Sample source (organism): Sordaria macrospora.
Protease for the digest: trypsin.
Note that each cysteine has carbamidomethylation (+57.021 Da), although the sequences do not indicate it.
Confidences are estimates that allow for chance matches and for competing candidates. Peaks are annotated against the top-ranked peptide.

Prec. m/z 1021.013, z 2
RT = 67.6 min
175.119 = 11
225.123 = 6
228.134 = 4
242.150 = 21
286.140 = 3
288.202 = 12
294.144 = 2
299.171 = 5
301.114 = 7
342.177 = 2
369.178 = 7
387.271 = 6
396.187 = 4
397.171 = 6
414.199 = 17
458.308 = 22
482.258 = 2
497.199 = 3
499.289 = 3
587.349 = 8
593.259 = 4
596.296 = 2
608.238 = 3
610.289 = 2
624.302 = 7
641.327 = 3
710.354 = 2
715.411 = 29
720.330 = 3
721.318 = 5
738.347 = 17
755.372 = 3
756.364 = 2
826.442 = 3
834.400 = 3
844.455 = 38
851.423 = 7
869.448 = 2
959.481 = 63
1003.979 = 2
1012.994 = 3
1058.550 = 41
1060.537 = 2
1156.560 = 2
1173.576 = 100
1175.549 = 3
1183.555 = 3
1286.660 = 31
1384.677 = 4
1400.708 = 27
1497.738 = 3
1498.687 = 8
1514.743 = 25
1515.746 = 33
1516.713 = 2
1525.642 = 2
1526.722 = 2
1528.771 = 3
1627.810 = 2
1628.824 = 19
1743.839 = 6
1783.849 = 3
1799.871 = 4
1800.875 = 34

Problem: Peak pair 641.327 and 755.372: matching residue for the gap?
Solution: The distance between the peaks is 114.045, which fits the residue mass of asparagine (N), 114.043.

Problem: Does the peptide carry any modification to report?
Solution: Negative.

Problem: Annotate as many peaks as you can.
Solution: 175.119 y1 +R | 288.202 y2 +L | 387.271 y3 +V | 458.308 y4 +A | 587.349 y5 +E | 715.411 y7 +GA | 844.455 y8 +E | 959.481 y9 +D | 1058.550 y10 +V | 1173.576 y11 +D | 1286.660 y12 +L | 1400.708 y13 +N | 1514.743 y14 +N | 1627.810 y15 +L | 1799.871 y17 +GD | 242.150 b2 +LQ | 299.171 b3 +G | 414.199 b4 +D | 641.327 b6 +LN | 755.372 b7 +N | 826.442 y8-H2O | 1156.560 y11-NH3 | 1497.738 y14-NH3 | 225.123 b2-NH3 | 396.187 b4-H2O | 397.171 b4-NH3 | 624.302 b6-NH3 | 738.347 b7-NH3 | 851.423 b8-NH3 | 228.134 int(LN) | 286.140 int(GDL) | 301.114 int(QGD) | 342.177 int(LNN) | 1515.746 y14 13C

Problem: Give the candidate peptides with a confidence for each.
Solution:
1. LQGDLNNLDVDEGAEAVLR (0.99)